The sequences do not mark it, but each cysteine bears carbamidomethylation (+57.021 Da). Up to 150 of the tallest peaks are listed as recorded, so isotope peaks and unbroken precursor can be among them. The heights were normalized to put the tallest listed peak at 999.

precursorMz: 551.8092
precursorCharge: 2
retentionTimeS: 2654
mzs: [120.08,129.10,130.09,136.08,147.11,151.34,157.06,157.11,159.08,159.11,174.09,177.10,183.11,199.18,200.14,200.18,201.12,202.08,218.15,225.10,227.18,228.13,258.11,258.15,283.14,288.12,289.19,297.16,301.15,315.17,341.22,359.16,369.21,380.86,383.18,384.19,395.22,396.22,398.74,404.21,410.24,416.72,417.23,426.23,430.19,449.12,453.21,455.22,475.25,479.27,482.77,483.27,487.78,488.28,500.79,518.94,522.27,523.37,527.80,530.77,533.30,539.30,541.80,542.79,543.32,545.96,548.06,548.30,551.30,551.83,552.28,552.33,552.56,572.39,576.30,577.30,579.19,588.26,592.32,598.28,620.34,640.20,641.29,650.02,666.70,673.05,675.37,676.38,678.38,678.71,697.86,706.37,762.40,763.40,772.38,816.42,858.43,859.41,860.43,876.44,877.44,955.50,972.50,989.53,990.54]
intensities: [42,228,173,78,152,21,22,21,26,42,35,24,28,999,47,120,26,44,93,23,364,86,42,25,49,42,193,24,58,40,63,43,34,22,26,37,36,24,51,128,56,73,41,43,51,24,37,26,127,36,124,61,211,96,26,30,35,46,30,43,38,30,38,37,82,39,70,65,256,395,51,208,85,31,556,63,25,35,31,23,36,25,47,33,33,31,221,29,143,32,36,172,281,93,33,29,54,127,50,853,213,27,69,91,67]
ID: LLNSVTADAAK (0.99)
Theoretical neutral mass: 1101.6030 Da | Error: +0.8 ppm | Bonds covered: 10 of 10 | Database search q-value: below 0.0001 | Organism: Trichoplusia ni | Observed mass: 1101.604 Da | Stretches of unproven order: none
Explained peaks: y1-H2O+ 129.10; y1-NH3+ 130.09; y1+ 147.11; internal-NS-CO 174.09; a2+ 199.18; y2-H2O+ 200.14; a2+ iso1 200.18; y2-NH3+ 201.12; internal-NS 202.08; y2+ 218.15; b2+ 227.18; internal-LN 228.13; internal-ADA 258.11; internal-NSV-H2O 283.14; internal-TAD 288.12; y3+ 289.19; internal-LNS-H2O 297.16; internal-NSV 301.15; internal-LNS 315.17; b3+ 341.22; internal-TADA 359.16; y4+ 404.21; b4-H2O+ 410.24; y5+ 475.25; y6+ 576.30; y6+ iso1 577.30; y7+ 675.37; y7+ iso1 676.38; y8+ 762.40; y8+ iso1 763.40; y9-H2O+ 858.43; y9-NH3+ 859.41; y9+ 876.44; y9+ iso1 877.44; y10-NH3+ 972.50; y10+ 989.53; y10+ iso1 990.54

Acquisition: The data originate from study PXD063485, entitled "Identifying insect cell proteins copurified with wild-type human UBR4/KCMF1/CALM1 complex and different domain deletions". Species of origin: Trichoplusia ni. Recorded for this sample: strain: High Five cells; material: purified recombinant human UBR4/KCMF1/CALM1 complex with copurified insect proteins; extract: HisTrap affinity and size-exclusion purification. The enzyme used for digestion was trypsin. Mass spectrometer Orbitrap Exploris 480, fragmentation HCD.